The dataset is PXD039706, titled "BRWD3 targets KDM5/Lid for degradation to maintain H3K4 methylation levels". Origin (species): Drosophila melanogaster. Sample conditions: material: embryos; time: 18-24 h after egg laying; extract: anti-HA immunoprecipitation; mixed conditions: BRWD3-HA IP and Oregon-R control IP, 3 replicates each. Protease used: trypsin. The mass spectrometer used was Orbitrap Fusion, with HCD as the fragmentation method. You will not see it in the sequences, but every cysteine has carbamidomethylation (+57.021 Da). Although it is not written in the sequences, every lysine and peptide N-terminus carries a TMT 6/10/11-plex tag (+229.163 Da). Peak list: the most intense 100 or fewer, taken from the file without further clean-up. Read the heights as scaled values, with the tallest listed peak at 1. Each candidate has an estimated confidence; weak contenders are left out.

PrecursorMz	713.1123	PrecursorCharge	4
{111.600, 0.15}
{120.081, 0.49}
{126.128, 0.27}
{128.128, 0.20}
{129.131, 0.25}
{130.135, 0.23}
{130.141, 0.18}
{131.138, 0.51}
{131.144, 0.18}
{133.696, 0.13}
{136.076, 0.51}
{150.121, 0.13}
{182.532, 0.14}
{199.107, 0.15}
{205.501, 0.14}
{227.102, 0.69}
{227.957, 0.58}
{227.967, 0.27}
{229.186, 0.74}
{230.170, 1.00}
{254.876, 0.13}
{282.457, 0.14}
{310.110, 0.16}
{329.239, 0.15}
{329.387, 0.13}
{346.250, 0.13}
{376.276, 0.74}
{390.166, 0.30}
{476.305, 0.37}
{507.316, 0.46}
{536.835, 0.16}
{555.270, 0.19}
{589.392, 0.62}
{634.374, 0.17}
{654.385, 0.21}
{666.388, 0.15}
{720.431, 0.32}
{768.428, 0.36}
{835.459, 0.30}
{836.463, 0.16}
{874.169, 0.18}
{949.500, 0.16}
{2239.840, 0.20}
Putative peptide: VFIMDNCEDLIPEYLNFMK
Match probability: 99%
Backbone bonds with an ion: 10 of 18
Source protein: Heat shock protein 83 (Hsp83, P02828)
Protein positions: 353-371
Organism: Drosophila melanogaster
Measured neutral mass: 2848.420 Da
Peak labels:
| m/z | ion |
|---|---|
| 376.276 | y1 |
| 507.316 | y2 |
| 654.385 | y3 |
| 768.428 | y4 |
| 329.239 | b1 |
| 476.305 | b2 |
| 589.392 | b3 |
| 720.431 | b4 |
| 835.459 | b5 |
| 949.500 | b6 |
| 199.107 | int(PE-28) |
| 227.102 | int(PE) |
| 390.166 | int(PEY) |
| 120.081 | Imm-F |
| 136.076 | Imm-Y |
| 230.170 | whole tag |
| 126.128 | reporter ion |
| 128.128 | reporter ion |
| 129.131 | reporter ion |
| 130.135 | reporter ion |
| 130.141 | reporter ion |
| 131.138 | reporter ion |
| 131.144 | reporter ion |
| 836.463 | b5 13C |